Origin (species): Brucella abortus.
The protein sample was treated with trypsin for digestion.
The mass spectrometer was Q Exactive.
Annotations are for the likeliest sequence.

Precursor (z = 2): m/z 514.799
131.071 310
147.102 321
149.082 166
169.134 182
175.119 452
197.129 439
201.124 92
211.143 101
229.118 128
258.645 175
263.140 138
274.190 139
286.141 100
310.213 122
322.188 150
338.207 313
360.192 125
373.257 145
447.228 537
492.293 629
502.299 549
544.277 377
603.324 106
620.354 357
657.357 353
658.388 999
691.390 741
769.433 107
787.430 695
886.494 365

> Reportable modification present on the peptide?
Yes, list cyclisation to pyroglutamate on the N-terminus.

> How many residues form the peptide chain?
It contains 9 residues.

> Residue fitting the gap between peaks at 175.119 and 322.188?
The spacing comes out at 147.069. That corresponds to phenylalanine (F), residue mass 147.068.

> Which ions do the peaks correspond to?
175.12: y1
197.13: a2
310.21: a3
322.19: y2
338.21: b3
492.29: y4
603.32: y5-NH3
620.35: y5
691.39: y6

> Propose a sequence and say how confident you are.
(-17.03)-QIIAQGLFR, confident

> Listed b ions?
b3.

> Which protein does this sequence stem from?
DNA-binding transcriptional regulator NtrC (ntrC, Q57D21), residues 290 to 298.

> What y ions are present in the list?
y1, y2, y4, y5 and y6.

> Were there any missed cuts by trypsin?
No, none.